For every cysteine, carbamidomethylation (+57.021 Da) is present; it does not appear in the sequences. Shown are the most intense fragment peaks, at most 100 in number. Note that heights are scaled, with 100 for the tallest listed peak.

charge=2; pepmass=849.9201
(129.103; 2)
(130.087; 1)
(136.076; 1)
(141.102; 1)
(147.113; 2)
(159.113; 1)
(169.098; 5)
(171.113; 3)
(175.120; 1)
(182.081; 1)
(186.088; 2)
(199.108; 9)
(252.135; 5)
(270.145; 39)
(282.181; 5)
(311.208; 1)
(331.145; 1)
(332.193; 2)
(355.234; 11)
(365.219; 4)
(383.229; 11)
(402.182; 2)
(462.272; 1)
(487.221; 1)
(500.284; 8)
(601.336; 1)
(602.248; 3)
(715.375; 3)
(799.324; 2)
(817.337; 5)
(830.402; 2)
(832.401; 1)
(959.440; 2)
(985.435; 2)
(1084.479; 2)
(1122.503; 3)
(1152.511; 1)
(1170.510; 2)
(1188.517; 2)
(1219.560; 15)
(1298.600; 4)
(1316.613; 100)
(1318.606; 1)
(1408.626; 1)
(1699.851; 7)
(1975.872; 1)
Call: TPALPPYEDNTPAGQK (99%)
Modifications: none; Chemical formula: C75H115N19O26; Monoisotopic mass: 1697.8261 Da; Explained intensity: 88%; Source protein: Valine--tRNA ligase, mitochondrial (SMACR_05409, A0A8S8ZMW2); Species: Sordaria macrospora; Observed mass: 1697.826 Da
Peak annotations:
y(1)-18	129.103
y(1)-17	130.087
imm Y	136.076
int PA-28	141.102
y(1)	147.113
int PA	169.098
a(2)	171.113
int GQ	186.088
b(2)	199.108
b(3)-18	252.135
b(3)	270.145
int PAL	282.181
y(3)	332.193
a(4)	355.234
b(4)-18	365.219
b(4)	383.229
b(5)-18	462.272
int PPYE	487.221
y(5)	500.284
y(6)	601.336
int PPYED	602.248
y(7)	715.375
y(8)	830.402
y(9)	959.440
y(10)	1122.503
y(11)	1219.560
y(12)-18	1298.600
y(12)	1316.613

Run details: This sample is of Sordaria macrospora origin. The sample: material: mycelium; medium: Sordaria Westergaard's medium with 50 nM biotin and 40 mg/L arginine; time: 4 days growth; treatment: biotin boost 10 µM, 30 min; extract: biotin affinity purification (Strep-Tactin). The protease here was trypsin. Spectrometer: Q Exactive HF. Fragments with a clear isotope pattern were recalculated as singly charged ions.